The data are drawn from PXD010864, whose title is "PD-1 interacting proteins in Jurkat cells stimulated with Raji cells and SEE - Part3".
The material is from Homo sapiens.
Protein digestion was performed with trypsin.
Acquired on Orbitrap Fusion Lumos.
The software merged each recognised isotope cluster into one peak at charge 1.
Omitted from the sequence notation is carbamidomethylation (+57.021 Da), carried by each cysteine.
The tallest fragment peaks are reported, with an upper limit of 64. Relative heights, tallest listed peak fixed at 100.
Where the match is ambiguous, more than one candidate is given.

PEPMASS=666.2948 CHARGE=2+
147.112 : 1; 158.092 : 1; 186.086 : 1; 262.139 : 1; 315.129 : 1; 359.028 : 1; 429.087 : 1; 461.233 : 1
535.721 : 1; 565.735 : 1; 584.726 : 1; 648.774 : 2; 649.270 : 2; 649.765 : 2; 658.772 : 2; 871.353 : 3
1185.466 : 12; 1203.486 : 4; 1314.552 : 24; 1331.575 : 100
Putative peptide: NAEQYKDQADK with a sodium ion in place of a proton (+21.982 Da); the site is not settled
Chance of being right: 0.40
Peak labels: 147.11 [y1+]; 262.14 [y2+]; 461.23 [y4+]; 186.09 [b2+]; 315.13 [b3+]; 871.35 [b7+]; 535.72 [b9++]; 1185.47 [b10+]; 584.73 [b10-NH3++]; 158.09 [a2+]; 1331.58 [precursor+]